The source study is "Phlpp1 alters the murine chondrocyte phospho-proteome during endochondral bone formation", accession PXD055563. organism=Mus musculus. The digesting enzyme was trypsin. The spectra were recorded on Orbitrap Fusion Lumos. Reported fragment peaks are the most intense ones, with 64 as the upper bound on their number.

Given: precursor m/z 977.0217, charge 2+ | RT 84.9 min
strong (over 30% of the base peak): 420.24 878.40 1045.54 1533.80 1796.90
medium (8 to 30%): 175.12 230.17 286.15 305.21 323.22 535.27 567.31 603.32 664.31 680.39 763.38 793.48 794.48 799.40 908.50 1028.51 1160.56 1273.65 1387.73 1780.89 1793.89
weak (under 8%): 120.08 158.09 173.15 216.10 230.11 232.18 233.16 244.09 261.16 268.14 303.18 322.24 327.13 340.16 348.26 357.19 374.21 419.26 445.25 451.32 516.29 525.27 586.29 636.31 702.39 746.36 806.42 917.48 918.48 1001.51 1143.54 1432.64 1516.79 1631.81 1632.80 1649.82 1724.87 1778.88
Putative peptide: (tmtpro)-N(deam)FILDQTNVSAAAQR, probability 0.99
Calculated monoisotopic mass: 1952.0288 Da
Precursor mass error: +0.0 ppm
Share of listed intensity explained: 63%
Bond coverage: 13 of 14
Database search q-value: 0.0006
Precursor neutral mass: 1952.029 Da
Residues whose order the peaks leave open: T7-N8
Fragment ions:
m/z 175.12: y1
m/z 303.18: y2
m/z 374.21: y3
m/z 445.25: y4
m/z 516.29: y5
m/z 603.32: y6
m/z 702.39: y7
m/z 917.48: y9
m/z 1045.54: y10
m/z 1160.56: y11
m/z 1273.65: y12
m/z 1533.80: y14
m/z 420.24: b1
m/z 567.31: b2
m/z 680.39: b3
m/z 793.48: b4
m/z 908.50: b5
m/z 158.09: y1-NH3
m/z 286.15: y2-NH3
m/z 357.19: y3-NH3
m/z 586.29: y6-NH3
m/z 799.40: y8-NH3
m/z 1028.51: y10-NH3
m/z 1143.54: y11-NH3
m/z 216.10: TN internal
m/z 230.11: QT internal
m/z 233.16: FI-CO internal
m/z 244.09: DQ internal
m/z 261.16: FI internal
m/z 120.08: imm(F)
m/z 305.21: whole tag